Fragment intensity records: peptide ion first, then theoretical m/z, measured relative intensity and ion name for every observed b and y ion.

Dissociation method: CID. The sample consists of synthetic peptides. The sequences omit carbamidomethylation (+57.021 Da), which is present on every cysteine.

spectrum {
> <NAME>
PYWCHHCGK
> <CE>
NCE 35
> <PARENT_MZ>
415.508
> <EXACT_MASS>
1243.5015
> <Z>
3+
m/z | intensité | attribution
---: | ---: | ---:
147.113 | 0.034 | y1
204.134 | 0.033 | y2
251.116 | 0.176 | y4^2+
261.123 | 0.175 | b2
319.645 | 0.146 | y5^2+
364.165 | 0.178 | y3
372.650 | 0.113 | b5^2+
399.660 | 0.296 | y6^2+
441.179 | 0.096 | b6^2+
447.203 | 0.046 | b3
492.700 | 0.956 | y7^2+
501.224 | 0.249 | y4
521.195 | 0.052 | b7^2+
549.705 | 0.209 | b8^2+
574.232 | 1.000 | y8^2+
607.233 | 0.027 | b4
638.283 | 0.105 | y5
744.292 | 0.051 | b5
798.313 | 0.050 | y6
881.351 | 0.014 | b6
984.393 | 0.001 | y7
}

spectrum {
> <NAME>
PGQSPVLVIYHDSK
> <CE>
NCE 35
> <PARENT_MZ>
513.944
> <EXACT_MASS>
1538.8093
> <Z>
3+
m/z | intensité | attribution
---: | ---: | ---:
147.113 | 0.016 | y1
155.081 | 0.024 | b2
175.090 | 0.023 | y3^2+
234.145 | 0.377 | y2
243.619 | 0.029 | y4^2+
283.140 | 0.088 | b3
325.151 | 0.049 | y5^2+
349.172 | 0.064 | y3
370.172 | 0.117 | b4
381.693 | 0.221 | y6^2+
431.227 | 0.217 | y7^2+
467.225 | 0.073 | b5
486.231 | 0.343 | y4
487.769 | 0.215 | y8^2+
537.303 | 0.014 | y9^2+
566.293 | 0.287 | b6
585.830 | 0.103 | y10^2+
596.330 | 0.065 | b11^2+
629.346 | 0.251 | y11^2+
649.294 | 0.754 | y5
653.843 | 1.000 | b12^2+
679.377 | 0.469 | b7
693.375 | 0.183 | y12^2+
697.359 | 0.122 | b13^2+
721.886 | 0.382 | y13^2+
762.378 | 0.429 | y6
778.446 | 0.384 | b8
861.446 | 0.223 | y7
891.530 | 0.086 | b9
974.531 | 0.081 | y8
1054.593 | 0.017 | b10
1073.599 | 0.004 | y9
1170.652 | 0.013 | y10
1191.652 | 0.003 | b11
1257.684 | 0.002 | y11
}

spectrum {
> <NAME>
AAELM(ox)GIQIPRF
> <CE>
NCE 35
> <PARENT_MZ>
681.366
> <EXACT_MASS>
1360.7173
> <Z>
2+
m/z | intensité | attribution
---: | ---: | ---:
272.124 | 0.045 | b3
322.187 | 0.020 | y2
385.208 | 0.023 | b4
387.237 | 0.001 | y6^2+
419.240 | 1.000 | y3
489.266 | 0.010 | y8^2+
532.244 | 0.342 | b5
532.324 | 0.342 | y4
545.807 | 0.062 | y9^2+
589.265 | 0.029 | b6
598.826 | 0.129 | b11^2+
610.329 | 0.031 | y10^2+
645.847 | 0.006 | y11^2+
660.383 | 0.295 | y5
702.349 | 0.161 | b7
773.467 | 0.034 | y6
830.408 | 0.407 | b8
830.488 | 0.407 | y7
943.492 | 0.803 | b9
977.524 | 0.120 | y8
1040.544 | 0.022 | b10
1090.608 | 0.030 | y9
1196.646 | 0.001 | b11
1219.650 | 0.005 | y10
}

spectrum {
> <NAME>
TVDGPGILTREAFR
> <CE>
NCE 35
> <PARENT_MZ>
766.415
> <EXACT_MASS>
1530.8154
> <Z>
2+
m/z | intensité | attribution
---: | ---: | ---:
316.150 | 0.002 | b3
322.187 | 0.003 | y2
373.172 | 0.002 | b4
393.224 | 0.025 | y3
446.754 | 0.002 | y7^2+
470.225 | 0.002 | b5
503.296 | 0.004 | y8^2+
522.267 | 0.011 | y4
527.246 | 0.001 | b6
531.806 | 0.005 | y9^2+
570.306 | 0.003 | b11^2+
580.333 | 0.011 | y10^2+
608.844 | 1.000 | y11^2+
640.330 | 0.003 | b7
666.357 | 0.013 | y12^2+
678.368 | 0.003 | y5
679.359 | 0.003 | b13^2+
715.891 | 0.005 | y13^2+
753.414 | 0.001 | b8
779.416 | 0.003 | y6
854.462 | 0.001 | b9
892.500 | 0.004 | y7
1005.584 | 0.002 | y8
1010.563 | 0.004 | b10
1062.605 | 0.005 | y9
1139.605 | 0.014 | b11
1159.658 | 0.001 | y10
1210.643 | 0.003 | b12
1216.680 | 0.001 | y11
1331.707 | 0.001 | y12
1357.711 | 0.016 | b13
}

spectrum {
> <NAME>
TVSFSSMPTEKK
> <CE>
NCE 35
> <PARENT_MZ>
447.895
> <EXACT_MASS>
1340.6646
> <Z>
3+
m/z | intensité | attribution
---: | ---: | ---:
138.108 | 0.001 | y2^2+
147.113 | 0.001 | y1
201.123 | 0.069 | b2
275.208 | 0.006 | y2
288.155 | 0.003 | b3
301.679 | 0.007 | y5^2+
404.250 | 0.001 | y3
410.715 | 0.003 | y7^2+
435.224 | 0.001 | b4
454.231 | 0.004 | y8^2+
505.298 | 0.001 | y4
522.256 | 0.001 | b5
527.766 | 0.020 | y9^2+
571.282 | 1.000 | y10^2+
598.287 | 0.001 | b11^2+
602.351 | 0.012 | y5
609.288 | 0.001 | b6
620.816 | 0.013 | y11^2+
733.391 | 0.001 | y6
740.328 | 0.001 | b7
820.423 | 0.001 | y7
837.381 | 0.001 | b8
907.455 | 0.001 | y8
1067.471 | 0.001 | b10
}

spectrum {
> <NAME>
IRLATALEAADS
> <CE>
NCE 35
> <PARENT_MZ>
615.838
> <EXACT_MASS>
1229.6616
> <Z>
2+
m/z | intensité | attribution
---: | ---: | ---:
221.077 | 0.065 | y2
270.192 | 0.016 | b2
292.114 | 0.026 | y3
313.703 | 0.003 | b6^2+
363.151 | 0.056 | y4
370.245 | 0.015 | b7^2+
383.277 | 0.008 | b3
434.766 | 0.048 | b8^2+
454.314 | 0.059 | b4
470.285 | 0.199 | b9^2+
492.194 | 0.127 | y5
505.803 | 0.291 | b10^2+
555.361 | 0.057 | b5
559.296 | 0.018 | y11^2+
563.317 | 1.000 | b11^2+
605.278 | 0.029 | y6
626.398 | 0.076 | b6
676.315 | 0.022 | y7
739.482 | 0.249 | b7
777.362 | 0.024 | y8
848.400 | 0.007 | y9
868.525 | 0.289 | b8
939.562 | 0.177 | b9
961.484 | 0.021 | y10
1010.599 | 0.244 | b10
1117.585 | 0.002 | y11
1125.626 | 0.006 | b11
}

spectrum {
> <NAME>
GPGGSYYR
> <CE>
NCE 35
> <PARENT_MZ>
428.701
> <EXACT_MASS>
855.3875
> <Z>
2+
m/z | intensité | attribution
---: | ---: | ---:
155.081 | 0.198 | b2
175.119 | 0.034 | y1
212.103 | 0.102 | b3
269.124 | 0.130 | b4
294.642 | 0.015 | y4^2+
338.182 | 0.214 | y2
351.664 | 0.014 | y6^2+
356.156 | 0.081 | b5
400.190 | 0.571 | y7^2+
501.246 | 0.291 | y3
519.220 | 0.037 | b6
588.278 | 0.240 | y4
645.299 | 0.223 | y5
682.283 | 0.017 | b7
702.321 | 1.000 | y6
799.373 | 0.001 | y7
}

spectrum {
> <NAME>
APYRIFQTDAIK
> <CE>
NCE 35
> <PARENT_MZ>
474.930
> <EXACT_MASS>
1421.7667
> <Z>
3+
m/z | intensité | attribution
---: | ---: | ---:
147.113 | 0.087 | y1
166.121 | 0.010 | y3^2+
169.097 | 0.200 | b2
244.634 | 0.084 | b4^2+
260.197 | 0.026 | y2
274.158 | 0.021 | y5^2+
301.176 | 0.161 | b5^2+
331.234 | 0.234 | y3
332.160 | 0.145 | b3
374.711 | 0.203 | b6^2+
411.721 | 0.107 | y7^2+
438.740 | 0.483 | b7^2+
446.261 | 0.766 | y4
468.263 | 0.050 | y8^2+
488.262 | 0.067 | b4
489.264 | 0.061 | b8^2+
546.777 | 0.258 | b9^2+
547.309 | 1.000 | y5
582.296 | 0.051 | b10^2+
601.346 | 0.507 | b5
675.367 | 0.369 | y6
748.414 | 0.041 | b6
822.436 | 0.104 | y7
876.473 | 0.027 | b7
935.520 | 0.005 | y8
977.520 | 0.004 | b8
1092.547 | 0.005 | b9
1163.584 | 0.010 | b10
}

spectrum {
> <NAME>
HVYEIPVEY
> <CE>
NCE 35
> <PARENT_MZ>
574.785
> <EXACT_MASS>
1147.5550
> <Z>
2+
m/z | intensité | attribution
---: | ---: | ---:
182.081 | 0.130 | y1
237.135 | 0.003 | b2
265.124 | 0.001 | b4^2+
311.124 | 0.115 | y2
370.192 | 0.074 | b6^2+
400.198 | 0.007 | b3
410.192 | 0.006 | y3
419.727 | 0.108 | b7^2+
484.248 | 0.561 | b8^2+
507.245 | 0.777 | y4
529.241 | 0.030 | b4
620.329 | 0.024 | y5
642.325 | 1.000 | b5
739.377 | 0.014 | b6
749.372 | 0.003 | y6
838.446 | 0.391 | b7
912.435 | 0.002 | y7
967.488 | 0.521 | b8
}

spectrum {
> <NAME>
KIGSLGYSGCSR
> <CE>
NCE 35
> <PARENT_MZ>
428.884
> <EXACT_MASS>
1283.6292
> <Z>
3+
m/z | intensité | attribution
---: | ---: | ---:
175.119 | 0.030 | y1
193.624 | 0.017 | b4^2+
211.594 | 0.030 | y3^2+
240.105 | 0.130 | y4^2+
242.186 | 0.060 | b2
250.166 | 0.010 | b5^2+
262.151 | 0.107 | y2
278.676 | 0.035 | b6^2+
283.621 | 1.000 | y5^2+
299.208 | 0.121 | b3
360.208 | 0.444 | b7^2+
365.153 | 0.327 | y6^2+
386.240 | 0.057 | b4
393.664 | 0.149 | y7^2+
403.724 | 0.693 | b8^2+
422.182 | 0.239 | y3
432.235 | 0.005 | b9^2+
450.206 | 0.033 | y8^2+
479.203 | 0.865 | y4
499.324 | 0.125 | b5
512.250 | 0.100 | b10^2+
522.232 | 0.285 | y10^2+
555.766 | 0.019 | b11^2+
556.345 | 0.323 | b6
566.235 | 0.740 | y5
578.774 | 0.033 | y11^2+
719.409 | 0.403 | b7
729.298 | 0.033 | y6
786.320 | 0.010 | y7
806.441 | 0.059 | b8
863.462 | 0.001 | b9
}

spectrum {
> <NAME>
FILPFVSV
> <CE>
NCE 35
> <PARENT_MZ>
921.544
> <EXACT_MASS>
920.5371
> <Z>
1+
m/z | intensité | attribution
---: | ---: | ---:
304.187 | 0.016 | y3
374.244 | 0.008 | b3
451.255 | 0.006 | y4
471.297 | 0.006 | b4
548.308 | 1.000 | y5
618.365 | 0.069 | b5
661.392 | 0.234 | y6
717.433 | 0.823 | b6
774.476 | 0.030 | y7
804.465 | 0.427 | b7
}

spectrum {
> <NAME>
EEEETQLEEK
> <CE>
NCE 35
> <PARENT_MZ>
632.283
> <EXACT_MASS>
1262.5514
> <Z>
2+
m/z | intensité | attribution
---: | ---: | ---:
259.092 | 0.257 | b2
276.155 | 0.266 | y2
374.198 | 0.018 | y6^2+
388.135 | 0.082 | b3
405.198 | 0.506 | y3
438.719 | 0.014 | y7^2+
503.240 | 0.171 | y8^2+
517.178 | 0.073 | b4
518.282 | 0.725 | y4
567.762 | 0.040 | y9^2+
618.225 | 0.035 | b5
646.341 | 0.530 | y5
746.284 | 0.050 | b6
747.388 | 1.000 | y6
859.368 | 0.089 | b7
876.431 | 0.293 | y7
988.411 | 0.084 | b8
1005.474 | 0.221 | y8
1117.453 | 0.033 | b9
1134.516 | 0.008 | y9
}

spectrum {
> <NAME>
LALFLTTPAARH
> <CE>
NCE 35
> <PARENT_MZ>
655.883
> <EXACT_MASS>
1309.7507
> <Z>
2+
m/z | intensité | attribution
---: | ---: | ---:
185.128 | 0.004 | b2
298.213 | 0.112 | b3
312.178 | 0.037 | y2
326.680 | 0.004 | y6^2+
377.204 | 0.010 | y7^2+
383.215 | 0.037 | y3
433.746 | 0.033 | y8^2+
445.281 | 0.294 | b4
454.252 | 0.028 | y4
507.280 | 0.214 | y9^2+
551.305 | 0.929 | y5
558.365 | 0.163 | b5
563.822 | 0.342 | y10^2+
578.348 | 0.015 | b11^2+
599.341 | 0.057 | y11^2+
652.353 | 0.001 | y6
659.413 | 0.003 | b6
753.400 | 1.000 | y7
760.460 | 0.057 | b7
857.513 | 0.002 | b8
866.484 | 0.463 | y8
928.550 | 0.005 | b9
999.587 | 0.010 | b10
1013.553 | 0.145 | y9
1126.637 | 0.019 | y10
1155.688 | 0.177 | b11
1197.674 | 0.001 | y11
}